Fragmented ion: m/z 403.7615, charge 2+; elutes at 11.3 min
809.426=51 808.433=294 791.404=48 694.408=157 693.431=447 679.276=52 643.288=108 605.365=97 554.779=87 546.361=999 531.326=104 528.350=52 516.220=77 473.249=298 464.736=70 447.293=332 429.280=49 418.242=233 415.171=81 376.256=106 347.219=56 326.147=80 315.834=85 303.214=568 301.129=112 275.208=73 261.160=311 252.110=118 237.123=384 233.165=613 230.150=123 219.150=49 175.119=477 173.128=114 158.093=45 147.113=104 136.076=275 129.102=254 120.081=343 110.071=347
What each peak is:
  147.113 y1 +K
  275.208 y2 +K
  376.256 y3 +T
  447.293 y4 +A
  546.361 y5 +V
  693.431 y6 +F
  347.219 y6++
  261.160 b2 +LF
  129.102 y1-H2O
  429.280 y4-H2O
  528.350 y5-H2O
  233.165 a2
  230.150 TK internal
  120.081 imm(F)
Putative peptide: LFVATKK
Confidence: confident, 99%
Alternatives: none in contention
PTMs: none
Molecular formula: C39H67N9O9
Calculated mass: 805.5062 Da
Matched intensity: 47%
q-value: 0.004
Source protein: Small ribosomal subunit protein uS2 (rpsB, F0RC28)
Measured neutral mass: 805.508 Da

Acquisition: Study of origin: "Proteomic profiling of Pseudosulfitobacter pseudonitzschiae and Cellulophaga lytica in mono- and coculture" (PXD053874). Organisms in this study: Cellulophaga lytica and Pseudosulfitobacter pseudonitzschiae. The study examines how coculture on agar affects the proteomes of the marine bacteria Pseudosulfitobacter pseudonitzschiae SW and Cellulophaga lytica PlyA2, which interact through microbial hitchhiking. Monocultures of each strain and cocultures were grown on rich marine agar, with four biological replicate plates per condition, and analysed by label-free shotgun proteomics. Experimental condition: material: cells from agar colonies; medium: RMAR agar (1.2% agar). Protein digestion was performed with trypsin. Spectra were recorded on Orbitrap Exploris 480 using HCD fragmentation.